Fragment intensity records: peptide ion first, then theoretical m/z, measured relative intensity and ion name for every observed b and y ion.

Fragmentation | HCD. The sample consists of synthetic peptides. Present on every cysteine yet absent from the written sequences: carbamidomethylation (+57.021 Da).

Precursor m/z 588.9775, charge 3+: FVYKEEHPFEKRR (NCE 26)
- 759.894|100 "y11++"
- 614.315|31 "y9++"
- 678.363|31 "y10++"
- 247.144|18 "b2+"
- 416.743|16 "y6++"
- 485.272|12 "y7++"
- 175.119|11 "y1+"
- 549.794|10 "y8++"
- 809.428|5 "y12++"
- 796.388|5 "b6+"
- 795.907|4 "b12++"
- 933.446|3 "b7+"
- 230.161|3 "y3++"
- 459.315|2 "y3+"
- 410.207|2 "b3+"

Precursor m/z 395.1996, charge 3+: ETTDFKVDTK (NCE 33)
- 248.160|100 "y2+"
- 147.113|50 "y1+"
- 462.256|37 "y4+"
- 590.351|24 "y5+"
- 363.187|21 "y3+"
- 369.213|15 "y6++"
- 737.419|14 "y6+"
- 852.446|8 "y7+"
- 426.727|8 "y7++"
- 477.251|6 "y8++"
- 295.679|3 "y5++"
- 231.098|3 "b2+"

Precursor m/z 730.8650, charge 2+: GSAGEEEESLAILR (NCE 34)
- 930.525|100 "y8+"
- 1059.568|96 "y9+"
- 801.483|90 "y7+"
- 672.440|87 "y6+"
- 472.324|59 "y4+"
- 1245.632|47 "y11+"
- 288.203|46 "y2+"
- 175.119|41 "y1+"
- 401.287|36 "y3+"
- 585.408|29 "y5+"
- 1188.611|23 "y10+"
- 273.119|17 "b4+"
- 145.061|12 "b2+"
- 402.162|7 "b5+"
- 216.098|7 "b3+"
- 1316.669|6 "y12+"
- 531.205|3 "b6+"
- 660.247|2 "b7+"
- 789.290|1 "b8+"
- 658.838|1 "y12++"

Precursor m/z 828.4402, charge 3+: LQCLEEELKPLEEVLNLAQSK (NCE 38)
- 242.150|100 "b2+"
- 1340.742|52 "y12+"
- 234.145|45 "y2+"
- 402.181|44 "b3+"
- 433.241|39 "y4+"
- 660.367|35 "y6+"
- 773.452|30 "y7+"
- 546.325|29 "y5+"
- 362.203|23 "y3+"
- 147.113|17 "y1+"
- 872.520|14 "y8+"
- 734.922|11 "y13++"
- 1001.563|11 "y9+"
- 1130.605|11 "y10+"
- 1468.837|9 "y13+"
- 670.875|8 "y12++"
- 1243.689|7 "y11+"

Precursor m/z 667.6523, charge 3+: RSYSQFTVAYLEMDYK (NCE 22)
- 658.835|100 "b11++"
- 1032.471|85 "y8+"
- 961.434|82 "y7+"
- 798.370|58 "y6+"
- 685.286|49 "y5+"
- 520.762|41 "b9++"
- 1040.516|30 "b9+"
- 602.293|29 "b10++"
- 622.294|29 "b5+"
- 870.410|16 "b7+"
- 969.479|16 "b8+"
- 1131.539|14 "y9+"
- 485.243|13 "b8++"
- 769.363|13 "b6+"
- 435.709|13 "b7++"
- 310.176|13 "y2+"
- 481.220|11 "y7++"
- 1232.587|9 "y10+"
- 147.113|7 "y1+"

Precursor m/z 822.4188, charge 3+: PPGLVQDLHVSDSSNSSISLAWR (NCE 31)
- 1409.666|100 "y13+"
- 479.261|91 "b9++"
- 820.456|69 "b8+"
- 175.119|43 "y1+"
- 1207.607|40 "y11+"
- 707.372|38 "b7+"
- 629.825|34 "b12++"
- 464.287|32 "b5+"
- 1120.575|32 "y10+"
- 632.352|31 "y5+"
- 919.500|29 "y8+"
- 1033.542|27 "y9+"
- 1184.598|25 "y22++"
- 1322.634|25 "y12+"
- 832.468|16 "y7+"
- 823.400|15 "y15++"
- 957.515|15 "b9+"
- 1508.734|12 "y14+"
- 817.394|12 "b16++"
- 1136.072|12 "y21++"
- 773.878|11 "b15++"
- 745.436|10 "y6+"
- 1051.019|10 "y19++"
- 572.311|10 "b11++"
- 361.198|9 "y2+"
- 528.795|8 "b10++"
- 432.235|8 "y3+"

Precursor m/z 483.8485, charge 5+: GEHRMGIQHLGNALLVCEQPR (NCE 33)
- 701.344|100 "b13++"
- 689.304|67 "y5+"
- 665.825|58 "b12++"
- 757.886|41 "b14++"
- 529.273|36 "y4+"
- 444.219|34 "b12+++"
- 467.898|32 "b13+++"
- 272.172|27 "y2+"
- 400.230|21 "y3+"
- 788.372|14 "y6+"
- 175.119|14 "y1+"
- 580.293|14 "b10++"
- 523.751|12 "b9++"
- 608.804|11 "b11++"
- 345.155|9 "y5++"
- 814.428|9 "b15++"
- 909.436|5 "b8+"
- 406.205|2 "b11+++"
- 394.690|2 "y6++"
- 455.222|2 "b8++"
- 781.377|2 "b7+"
- 901.456|2 "y7+"
- 1046.495|2 "b9+"
- 187.071|2 "b2+"
- 136.589|1 "y2++"

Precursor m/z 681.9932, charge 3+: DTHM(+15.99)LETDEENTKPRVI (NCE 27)
- 484.324|100 "y4+"
- 845.919|62 "y14++"
- 772.402|57 "y13++"
- 543.301|45 "y9++"
- 354.141|36 "b3+"
- 715.860|32 "y12++"
- 478.780|29 "y8++"
- 501.176|27 "b4+"
- 414.259|26 "y7++"
- 651.338|25 "y11++"
- 612.419|23 "y5+"
- 713.467|20 "y6+"
- 743.303|18 "b6+"
- 614.260|17 "b5+"
- 827.510|17 "y7+"
- 959.378|15 "b8+"
- 357.237|11 "y6++"
- 1088.420|11 "b9+"
- 914.449|8 "y15++"
- 844.351|7 "b7+"
- 217.082|7 "b2+"
- 1217.463|7 "b10+"
- 600.815|7 "y10++"
- 956.552|7 "y8+"
- 480.192|6 "b8++"
- 544.714|6 "b9++"
- 716.780|5 "b12++"
- 609.235|4 "b10++"
- 306.713|4 "y5++"
- 387.271|3 "y3+"
- 132.102|3 "y1+"
- 666.256|3 "b11++"

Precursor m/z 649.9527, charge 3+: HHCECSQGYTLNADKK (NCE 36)
- 275.125|100 "b2+"
- 1009.531|99 "y9+"
- 789.446|98 "y7+"
- 564.198|73 "b4+"
- 275.208|71 "y2+"
- 575.315|71 "y5+"
- 688.399|56 "y6+"
- 498.674|53 "b8++"
- 147.113|51 "y1+"
- 362.618|47 "b5++"
- 724.229|41 "b5+"
- 282.603|29 "b4++"
- 996.341|22 "b8+"
- 390.235|19 "y3+"
- 952.510|16 "y8+"
- 461.272|16 "y4+"
- 811.261|15 "b6+"
- 435.156|15 "b3+"

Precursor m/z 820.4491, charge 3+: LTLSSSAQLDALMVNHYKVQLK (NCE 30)
- 1066.562|100 "y19++"
- 215.139|67 "b2+"
- 1023.046|50 "y18++"
- 979.530|39 "y17++"
- 1123.104|36 "y20++"
- 936.014|30 "y16++"
- 836.466|29 "y14++"
- 900.495|24 "y15++"
- 1259.693|22 "y10+"
- 1029.584|21 "y8+"
- 779.924|19 "y13++"
- 1128.652|18 "y9+"
- 388.255|18 "y3+"
- 487.324|17 "y4+"
- 722.411|15 "y12++"
- 1558.841|14 "y13+"
- 147.113|13 "y1+"
- 1372.777|12 "y11+"
- 915.541|11 "y7+"
- 1443.814|11 "y12+"
- 1173.628|11 "y21++"
- 778.482|9 "y6+"
- 615.419|9 "y5+"
- 260.197|9 "y2+"
- 901.499|9 "b9+"
- 415.255|8 "b4+"
- 1671.925|7 "y14+"
- 328.223|6 "b3+"
- 630.350|4 "y10++"
- 788.415|4 "b8+"
- 564.830|4 "y9++"
- 244.166|3 "y4++"

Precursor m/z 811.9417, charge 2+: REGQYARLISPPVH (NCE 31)
- 449.251|100 "y4+"
- 156.077|91 "y1+"
- 734.407|65 "b13++"
- 536.283|25 "y5+"
- 587.820|18 "b10++"
- 286.151|17 "b2+"
- 352.198|17 "y3+"
- 1337.732|11 "y12+"
- 762.451|10 "y7+"
- 1467.807|10 "b13+"
- 733.891|7 "y13++"

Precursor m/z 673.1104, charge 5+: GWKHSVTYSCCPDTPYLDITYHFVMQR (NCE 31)
- 841.922|100 "y13++"
- 711.864|70 "y11++"
- 655.322|68 "y10++"
- 680.355|56 "y5+"
- 817.414|52 "y6+"
- 793.395|50 "y12++"
- 561.617|50 "y13+++"
- 683.787|42 "b11++"
- 1081.525|37 "y8+"
- 980.477|31 "y7+"
- 533.286|30 "y4+"
- 840.351|29 "b14++"
- 597.808|26 "y9++"
- 789.827|23 "b13++"
- 175.119|22 "y1+"
- 434.218|22 "y3+"
- 603.772|22 "b10++"
- 409.211|22 "y6++"
- 541.266|21 "y8++"
- 523.756|19 "b9++"
- 1309.636|18 "y10+"
- 892.445|16 "y14++"
- 695.362|14 "b6+"
- 560.570|12 "b14+++"
- 596.294|12 "b5+"
- 480.240|12 "b8++"
- 959.473|12 "b8+"
- 796.410|11 "b7+"
- 244.108|10 "b2+"
- 1194.609|10 "y9+"
- 490.742|9 "y7++"
- 303.178|8 "y2+"
- 998.485|7 "y16++"
- 398.709|6 "b7++"
- 1422.720|5 "y11+"
- 1206.536|4 "b10+"
- 348.185|4 "b6++"
- 298.651|2 "b5++"

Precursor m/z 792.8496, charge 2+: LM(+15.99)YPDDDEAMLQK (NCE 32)
- 261.127|100 "b2+"
- 1161.509|85 "y10+"
- 1324.573|47 "y11+"
- 581.258|29 "y10++"
- 662.790|28 "y11++"
- 521.243|22 "b4+"
- 147.113|22 "y1+"
- 834.403|18 "y7+"
- 1064.456|16 "y9+"
- 424.190|13 "b3+"
- 360.191|13 "y6++"
- 949.430|12 "y8+"
- 388.255|11 "y3+"
- 719.376|11 "y6+"
- 519.296|10 "y4+"